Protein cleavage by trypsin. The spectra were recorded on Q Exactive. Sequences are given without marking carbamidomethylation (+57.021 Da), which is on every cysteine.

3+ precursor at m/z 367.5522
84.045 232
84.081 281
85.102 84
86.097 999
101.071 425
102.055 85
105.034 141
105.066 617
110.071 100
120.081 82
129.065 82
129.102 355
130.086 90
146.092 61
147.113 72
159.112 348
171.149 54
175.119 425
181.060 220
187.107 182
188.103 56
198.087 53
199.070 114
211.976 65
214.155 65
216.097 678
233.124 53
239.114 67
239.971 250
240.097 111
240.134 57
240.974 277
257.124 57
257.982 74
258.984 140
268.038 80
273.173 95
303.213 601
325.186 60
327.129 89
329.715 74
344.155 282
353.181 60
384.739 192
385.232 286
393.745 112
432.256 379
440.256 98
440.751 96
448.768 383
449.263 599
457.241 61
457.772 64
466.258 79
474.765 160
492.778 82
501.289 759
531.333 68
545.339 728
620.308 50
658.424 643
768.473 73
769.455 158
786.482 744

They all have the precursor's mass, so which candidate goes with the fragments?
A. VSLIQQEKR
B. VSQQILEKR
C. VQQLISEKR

The answer is B. Matched b and y ions: 6 for A, 12 for B and 4 for C.

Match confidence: 99%
What each peak is: y_1 = 175.119; y_2 = 303.213; y_3 = 432.256; y_4 = 545.339; y_4++ = 273.173; y_5 = 658.424; y_5++ = 329.715; y_6 = 786.482; y_6++ = 393.745; y_7++ = 457.772; y_8++ = 501.289; b_2 = 187.107; y_6-H2O = 768.473; y_6-NH3 = 769.455; y_6-H2O++ = 384.739; y_6-NH3++ = 385.232; y_7-H2O++ = 448.768; y_7-NH3++ = 449.263; y_8-NH3++ = 492.778; a_2 = 159.112; internal-SQ-CO = 188.103; internal-SQ-H2O = 198.087; internal-SQ = 216.097; internal-QQ = 257.124; internal-SQQ = 344.155; internal-SQQI = 457.241; imm E-H2O = 84.045; imm K-NH3 = 84.081; imm L/I = 86.097; imm Q = 101.071; imm E = 102.055